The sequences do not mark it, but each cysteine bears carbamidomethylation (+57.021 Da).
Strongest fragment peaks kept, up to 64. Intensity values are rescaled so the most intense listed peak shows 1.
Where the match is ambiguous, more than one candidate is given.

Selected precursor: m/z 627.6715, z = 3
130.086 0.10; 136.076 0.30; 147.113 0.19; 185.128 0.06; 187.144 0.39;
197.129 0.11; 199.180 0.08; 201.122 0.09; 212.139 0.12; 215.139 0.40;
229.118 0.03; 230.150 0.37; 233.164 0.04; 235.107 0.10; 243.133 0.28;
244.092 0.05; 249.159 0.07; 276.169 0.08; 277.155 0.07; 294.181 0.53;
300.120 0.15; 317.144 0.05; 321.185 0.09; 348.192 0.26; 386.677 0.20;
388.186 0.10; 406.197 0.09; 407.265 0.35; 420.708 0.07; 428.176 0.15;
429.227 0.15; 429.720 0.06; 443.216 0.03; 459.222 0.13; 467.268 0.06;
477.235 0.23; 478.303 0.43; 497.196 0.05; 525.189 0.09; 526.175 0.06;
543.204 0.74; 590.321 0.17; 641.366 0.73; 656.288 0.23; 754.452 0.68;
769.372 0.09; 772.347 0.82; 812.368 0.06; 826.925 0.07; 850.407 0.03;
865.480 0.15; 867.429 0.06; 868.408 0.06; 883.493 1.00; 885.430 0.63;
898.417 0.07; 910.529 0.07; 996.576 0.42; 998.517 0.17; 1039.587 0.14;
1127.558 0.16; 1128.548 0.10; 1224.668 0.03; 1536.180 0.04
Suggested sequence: TKPSDQDLLEIYALFK, 99%
Formula: C87H137N19O27 | Calculated monoisotopic mass: 1879.9931 Da | Error: -0.2 ppm | Protein match: ACB domain-containing protein (PSYICH_LOCUS15095, A0A9P0GNR4) | Protein positions: 19-34 | Species: Psylliodes chrysocephalus | Precursor neutral mass: 1879.993 Da | Residues the ladder does not order: T1-K2, P3-D7
Labelled peaks: y1-NH3 (130.086); immonium Y (136.076); y1 (147.113); int. AL (185.128); int. DL-CO (201.122); b2-H2O (212.139); int. LE-CO (215.139); int. DL (229.118); b2 (230.150); int. YA (235.107); int. LE (243.133); int. DQ (244.092); y2-H2O (276.169); y2-NH3 (277.155); y2 (294.181); int. PSD (300.120); y5++ (321.185); int. IYA (348.192); b7++ (386.677); int. EIY-H2O (388.186); int. EIY (406.197); y3 (407.265); int. PSDQ (428.176); b8++ (443.216); int. EIYA (477.235); y4 (478.303); int. PSDQD (543.204); y5 (641.366); int. PSDQDL (656.288); y6 (754.452); b7 (772.347); y7-H2O (865.480); b8-H2O (867.429); b8-NH3 (868.408); y7 (883.493); b8 (885.430); y8 (996.576); b9 (998.517); b10 (1127.558)

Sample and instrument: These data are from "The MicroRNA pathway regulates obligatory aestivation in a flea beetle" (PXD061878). Sample species: Psylliodes chrysocephalus. Sample details: material: whole body, adult females (pool of 4). Digested with trypsin. MS/MS on Q Exactive, fragmentation by HCD.